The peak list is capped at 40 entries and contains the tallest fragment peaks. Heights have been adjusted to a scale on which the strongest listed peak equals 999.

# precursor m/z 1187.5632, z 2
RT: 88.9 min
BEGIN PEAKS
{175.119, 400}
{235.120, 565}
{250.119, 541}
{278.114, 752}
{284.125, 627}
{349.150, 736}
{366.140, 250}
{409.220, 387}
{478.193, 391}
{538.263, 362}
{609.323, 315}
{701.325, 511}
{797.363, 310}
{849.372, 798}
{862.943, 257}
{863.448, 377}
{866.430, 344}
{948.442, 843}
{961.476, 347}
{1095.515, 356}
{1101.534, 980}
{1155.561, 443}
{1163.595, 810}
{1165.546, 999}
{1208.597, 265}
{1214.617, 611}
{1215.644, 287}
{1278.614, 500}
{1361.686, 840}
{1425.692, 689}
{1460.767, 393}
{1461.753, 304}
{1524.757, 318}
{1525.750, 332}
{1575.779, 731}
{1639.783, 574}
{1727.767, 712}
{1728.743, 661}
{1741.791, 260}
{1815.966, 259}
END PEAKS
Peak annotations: {"y1": 175.119, "y3": 409.220, "y4": 538.263, "y5": 701.325, "y7": 961.476, "y10": 1278.614, "y11": 1425.692, "y12": 1524.757, "y13": 1639.783, "b2": 278.114, "b3": 349.150, "b4": 478.193, "y9-CH4SO": 1101.534, "y10-CH4SO": 1214.617, "y11-CH4SO": 1361.686, "y12-CH4SO": 1460.767, "y13-CH4SO": 1575.779, "a2": 250.119, "precursor-CH4SO++": 1155.561, "y12 M+1": 1525.750}
ID: NYAEAK(cm)DVFLGM(ox)FLYEYAR (75%)
Observed mass: 2373.112 Da

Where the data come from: The sample was prepared from Homo sapiens. Recorded for this sample: material: wound fluid; clinical group: fingertip amputation wound; treatment: silicone finger cap. The digestion used trypsin. MS instrument: Q Exactive HF.